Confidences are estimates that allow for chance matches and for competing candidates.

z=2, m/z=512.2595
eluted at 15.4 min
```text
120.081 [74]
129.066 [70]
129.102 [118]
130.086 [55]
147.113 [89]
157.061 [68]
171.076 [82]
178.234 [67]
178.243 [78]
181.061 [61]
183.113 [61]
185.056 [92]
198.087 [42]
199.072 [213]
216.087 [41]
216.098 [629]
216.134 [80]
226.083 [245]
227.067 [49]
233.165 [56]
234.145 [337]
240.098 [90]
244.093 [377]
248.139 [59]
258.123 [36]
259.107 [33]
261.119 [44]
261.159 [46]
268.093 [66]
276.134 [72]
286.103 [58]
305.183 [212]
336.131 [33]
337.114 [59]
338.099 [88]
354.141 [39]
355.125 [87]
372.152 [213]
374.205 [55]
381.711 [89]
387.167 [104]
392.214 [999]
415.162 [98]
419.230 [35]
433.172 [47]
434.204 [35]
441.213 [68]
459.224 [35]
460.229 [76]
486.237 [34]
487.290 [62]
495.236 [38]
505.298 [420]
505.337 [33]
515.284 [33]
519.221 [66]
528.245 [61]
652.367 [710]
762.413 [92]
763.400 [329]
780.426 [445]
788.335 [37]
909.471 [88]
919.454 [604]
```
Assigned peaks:
ion	m/z
y1	147.113
y2	234.145
y3	305.183
y4	392.214
y5	505.298
y6	652.367
y7	780.426
y8	909.471
b2	244.093
b3	372.152
b4	519.221
y1-H2O	129.102
y1-NH3	130.086
y2-H2O	216.134
y4-H2O	374.205
y5-H2O	487.290
y7-H2O	762.413
y7-NH3	763.400
y7-H2O 2+	381.711
b2-H2O	226.083
b2-NH3	227.067
b3-H2O	354.141
b3-NH3	355.125
a2	216.098
internal-FI-CO	233.165
internal-QF-CO	248.139
internal-FI	261.159
internal-QF	276.134
internal-FISA	419.230
imm(F)	120.081
Best hit: NEQFISASK
ID confidence: 99%
Calculated monoisotopic mass: 1022.5033 Da
Precursor error: +1.1 ppm
Matched intensity: 70%
Cleavages seen: 8 of 8
Peptide ends: one end was not made by the enzyme
Residues whose order the peaks leave open: none

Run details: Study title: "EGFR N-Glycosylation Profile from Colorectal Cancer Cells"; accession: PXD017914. Sample: Homo sapiens. Experimental condition: material: EGFR immunoprecipitate from colorectal cancer cells (in-gel digest); extract: EGFR immunoprecipitation, ~170 kDa gel band. Digestion protease: trypsin. MS2 spectra: HCD, acquired on Orbitrap Fusion.